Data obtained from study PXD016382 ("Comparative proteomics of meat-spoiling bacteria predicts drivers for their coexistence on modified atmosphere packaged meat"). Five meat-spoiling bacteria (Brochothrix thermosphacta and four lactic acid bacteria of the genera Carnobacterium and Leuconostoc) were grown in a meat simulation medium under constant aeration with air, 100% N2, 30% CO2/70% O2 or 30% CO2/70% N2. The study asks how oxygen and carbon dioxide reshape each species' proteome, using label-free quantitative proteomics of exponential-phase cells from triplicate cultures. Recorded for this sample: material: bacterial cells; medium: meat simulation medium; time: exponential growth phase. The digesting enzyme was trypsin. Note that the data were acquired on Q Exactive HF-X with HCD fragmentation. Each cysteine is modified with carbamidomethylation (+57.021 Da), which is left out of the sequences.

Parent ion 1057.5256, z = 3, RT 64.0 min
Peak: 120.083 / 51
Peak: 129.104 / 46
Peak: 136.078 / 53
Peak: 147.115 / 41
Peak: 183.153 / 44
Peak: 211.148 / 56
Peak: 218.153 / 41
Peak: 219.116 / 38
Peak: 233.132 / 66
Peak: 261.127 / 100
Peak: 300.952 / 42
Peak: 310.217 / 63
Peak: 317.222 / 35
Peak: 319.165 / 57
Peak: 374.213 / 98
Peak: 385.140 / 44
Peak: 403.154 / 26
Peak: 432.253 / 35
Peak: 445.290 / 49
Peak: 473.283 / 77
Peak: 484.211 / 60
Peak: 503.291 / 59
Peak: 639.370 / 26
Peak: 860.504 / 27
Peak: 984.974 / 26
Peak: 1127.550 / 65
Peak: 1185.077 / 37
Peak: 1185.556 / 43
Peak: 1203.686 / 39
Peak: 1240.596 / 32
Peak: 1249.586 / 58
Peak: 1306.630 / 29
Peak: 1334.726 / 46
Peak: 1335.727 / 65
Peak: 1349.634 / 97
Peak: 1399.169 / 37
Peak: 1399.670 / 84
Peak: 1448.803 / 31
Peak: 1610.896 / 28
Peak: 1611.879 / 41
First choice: YPIVSIEDGLDENDW[Dioxidation]DGFKELTVALGDK
Probability correct: 35%
Close rivals: something unlisted, 65%
Measured neutral mass: 3169.555 Da
Peaks accounted for:
Peak: 120.083 / 51 (immonium F)
Peak: 129.104 / 46 (y1-H2O+)
Peak: 136.078 / 53 (immonium Y)
Peak: 147.115 / 41 (y1+)
Peak: 183.153 / 44 (int(PI-CO))
Peak: 211.148 / 56 (int(PI))
Peak: 218.153 / 41 (?)
Peak: 219.116 / 38 (?)
Peak: 233.132 / 66 (a2+)
Peak: 261.127 / 100 (b2+)
Peak: 300.952 / 42 (?)
Peak: 310.217 / 63 (int(PIV))
Peak: 317.222 / 35 (?)
Peak: 319.165 / 57 (y3+)
Peak: 374.213 / 98 (b3+)
Peak: 385.140 / 44 (?)
Peak: 403.154 / 26 (?)
Peak: 432.253 / 35 (y4+)
Peak: 445.290 / 49 (a4+)
Peak: 473.283 / 77 (b4+)
Peak: 484.211 / 60 (?)
Peak: 503.291 / 59 (y5+)
Peak: 639.370 / 26 (y12++)
Peak: 860.504 / 27 (?)
Peak: 984.974 / 26 (y17++)
Peak: 1127.550 / 65 (y20++)
Peak: 1185.077 / 37 (y21++)
Peak: 1185.556 / 43 (?)
Peak: 1203.686 / 39 (y11-NH3+)
Peak: 1240.596 / 32 (y22-H2O++)
Peak: 1249.586 / 58 (y22++)
Peak: 1306.630 / 29 (?)
Peak: 1334.726 / 46 (?)
Peak: 1335.727 / 65 (?)
Peak: 1349.634 / 97 (y24++)
Peak: 1399.169 / 37 (y25++)
Peak: 1399.670 / 84 (y25++ isotope)
Peak: 1448.803 / 31 (?)
Peak: 1610.896 / 28 (?)
Peak: 1611.879 / 41 (?)